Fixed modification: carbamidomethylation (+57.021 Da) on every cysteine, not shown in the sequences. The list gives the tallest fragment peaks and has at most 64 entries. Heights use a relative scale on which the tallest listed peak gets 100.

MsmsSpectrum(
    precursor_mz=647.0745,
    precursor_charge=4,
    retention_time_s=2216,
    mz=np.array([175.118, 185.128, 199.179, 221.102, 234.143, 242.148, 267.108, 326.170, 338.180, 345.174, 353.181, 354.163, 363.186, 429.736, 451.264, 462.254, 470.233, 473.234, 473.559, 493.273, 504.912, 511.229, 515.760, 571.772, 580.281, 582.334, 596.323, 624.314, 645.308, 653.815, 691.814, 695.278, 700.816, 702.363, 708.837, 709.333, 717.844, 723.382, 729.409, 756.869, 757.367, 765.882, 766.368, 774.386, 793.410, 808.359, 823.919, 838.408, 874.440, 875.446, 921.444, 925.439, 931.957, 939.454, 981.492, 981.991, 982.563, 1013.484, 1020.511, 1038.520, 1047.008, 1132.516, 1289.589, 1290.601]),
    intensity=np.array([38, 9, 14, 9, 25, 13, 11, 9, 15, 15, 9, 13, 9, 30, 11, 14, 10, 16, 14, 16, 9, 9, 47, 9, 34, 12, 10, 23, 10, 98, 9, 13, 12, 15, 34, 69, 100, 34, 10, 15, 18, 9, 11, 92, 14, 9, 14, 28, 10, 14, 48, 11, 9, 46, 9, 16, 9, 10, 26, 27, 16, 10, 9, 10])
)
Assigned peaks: 717.844 = y11++, 653.815 = y10++, 774.386 = y12++, 709.333 = y11-NH3++, 921.444 = b8-H2O, 515.760 = y8++, 939.454 = b8, 175.118 = y1, 723.382 = b6, 708.837 = y11-H2O++, 580.281 = y9++, 429.736 = y6++, 838.408 = b7, 1038.520 = b9, 1020.511 = b9-H2O, 624.314 = b5, 981.991 = y16++ isotope, 493.273 = b4, 1047.008 = y17++, 338.180 = y2, 702.363 = y5, 199.179 = a2, 823.919 = y13++, 242.148 = internal LQ, 451.264 = y3, 267.108 = internal EH, 1290.601 = y10-NH3 isotope, 1013.484 = y8-NH3, 645.308 = y10-NH3++, 470.233 = b8++, 596.323 = a5, 874.440 = y14++, 1289.589 = y10-NH3, 931.957 = y15++, 981.492 = y16++, 511.229 = internal LEHM, 571.772 = y9-NH3++
Candidate: ILEHMVDTVLQFEGDRNHIYR (secure)
Monoisotopic mass: 2584.2856 Da | Mass error: -6.5 ppm | Share of listed intensity explained: 76% | Measured neutral mass: 2584.269 Da

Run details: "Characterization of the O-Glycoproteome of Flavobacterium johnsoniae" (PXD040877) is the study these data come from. Organism: Flavobacterium johnsoniae UW101. Recorded for this sample: strain: UW101; material: soluble fraction; extract: SDS-PAGE gel bands, trypsin digest. Proteins were cut into peptides with trypsin. The mass spectrometer was Orbitrap Fusion Lumos.